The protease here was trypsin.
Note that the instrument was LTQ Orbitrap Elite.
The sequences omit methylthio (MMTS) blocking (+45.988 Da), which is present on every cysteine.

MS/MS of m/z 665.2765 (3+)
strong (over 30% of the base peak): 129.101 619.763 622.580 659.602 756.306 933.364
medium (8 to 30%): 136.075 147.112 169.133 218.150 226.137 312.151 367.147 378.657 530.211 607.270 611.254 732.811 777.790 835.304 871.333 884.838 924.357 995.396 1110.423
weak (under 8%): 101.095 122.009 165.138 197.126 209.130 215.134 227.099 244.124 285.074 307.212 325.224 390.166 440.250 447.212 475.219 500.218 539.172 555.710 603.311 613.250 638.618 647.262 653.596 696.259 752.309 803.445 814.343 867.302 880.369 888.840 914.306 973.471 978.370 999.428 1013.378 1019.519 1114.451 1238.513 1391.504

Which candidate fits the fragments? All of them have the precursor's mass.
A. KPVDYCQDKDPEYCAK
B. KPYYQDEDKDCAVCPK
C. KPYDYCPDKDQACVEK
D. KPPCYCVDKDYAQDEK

The answer is A. Matched b and y ions: 28 for A, 4 for B, 4 for C and 4 for D.

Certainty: 0.99
Matched peaks: 129.10 y_1-18, 136.08 imm. Y, 147.11 y_1, 209.13 b_2-17, 218.15 y_2, 307.21 b_3-18, 325.22 b_3, 367.15 y_3, 378.66 y_6^2+, 390.17 PEY internal, 440.25 b_4, 475.22 PVDY internal, 500.22 y_8^2+, 530.21 y_4, 603.31 b_5, 611.25 b_10-17^2+, 613.25 y_10-17^2+, 619.76 b_10^2+, 622.58 y_15^3+, 659.60 precursor-17^3+, 696.26 y_11^2+, 732.81 b_12^2+, 752.31 b_6, 756.31 y_6, 777.79 y_12^2+, 814.34 b_13^2+, 835.30 y_13^2+, 871.33 y_7, 880.37 b_7, 884.84 y_14^2+, 888.84 b_14^2+, 924.36 b_15^2+, 933.36 y_15^2+, 978.37 b_8-17, 995.40 b_8, 999.43 y_8, 1114.45 y_9, 1238.51 b_10, 1391.50 y_11